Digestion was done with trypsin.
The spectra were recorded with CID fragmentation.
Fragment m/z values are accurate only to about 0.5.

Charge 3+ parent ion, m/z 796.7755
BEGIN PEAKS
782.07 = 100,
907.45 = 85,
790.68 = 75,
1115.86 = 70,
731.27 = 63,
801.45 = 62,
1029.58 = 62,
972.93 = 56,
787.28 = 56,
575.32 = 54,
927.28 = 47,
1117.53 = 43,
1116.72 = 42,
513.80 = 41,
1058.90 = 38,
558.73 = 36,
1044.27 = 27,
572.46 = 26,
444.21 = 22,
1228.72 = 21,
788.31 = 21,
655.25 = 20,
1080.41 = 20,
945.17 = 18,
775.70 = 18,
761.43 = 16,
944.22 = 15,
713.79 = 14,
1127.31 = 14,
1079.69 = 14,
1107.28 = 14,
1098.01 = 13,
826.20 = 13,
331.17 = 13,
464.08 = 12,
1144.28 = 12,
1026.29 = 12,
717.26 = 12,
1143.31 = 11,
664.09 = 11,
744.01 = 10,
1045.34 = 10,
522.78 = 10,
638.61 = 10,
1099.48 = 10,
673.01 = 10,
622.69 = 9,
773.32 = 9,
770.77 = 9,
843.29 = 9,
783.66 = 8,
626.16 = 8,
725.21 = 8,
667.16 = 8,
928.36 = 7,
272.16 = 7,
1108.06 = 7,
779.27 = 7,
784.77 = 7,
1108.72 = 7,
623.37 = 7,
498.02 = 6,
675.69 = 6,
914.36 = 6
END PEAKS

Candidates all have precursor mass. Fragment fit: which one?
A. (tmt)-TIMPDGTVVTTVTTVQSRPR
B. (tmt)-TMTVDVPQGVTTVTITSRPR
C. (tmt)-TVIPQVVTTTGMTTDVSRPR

Answer: A

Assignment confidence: 99%
Fragment matches:
m/z 272.16: y(2)+ +PR
m/z 843.29: y(7)+
m/z 944.22: y(8)+ +T
m/z 623.37: y(11)++ +TTV
m/z 673.01: y(12)++ +V
m/z 801.45: y(15)++ +GTV
m/z 907.45: y(17)++ +PD
m/z 972.93: y(18)++ +M
m/z 1029.58: y(19)++ +I
m/z 331.17: b(1)+ +(tmt)-T
m/z 444.21: b(2)+ +I
m/z 575.32: b(3)+ +M
m/z 787.28: b(5)+ +PD
m/z 1044.27: b(8)+ +GTV
m/z 622.69: b(10)++ +VT
m/z 1058.90: b(18)++
m/z 498.02: y(4)-NH3+
m/z 626.16: y(5)-NH3+
m/z 725.21: y(6)-NH3+
m/z 773.32: b(13)++ or y(14)++
m/z 826.20: b(6)-H2O+ or y(7)-NH3+
m/z 790.68: precursor-H2O+++
m/z 788.31: b(5)+ isotope
m/z 1045.34: b(8)+ isotope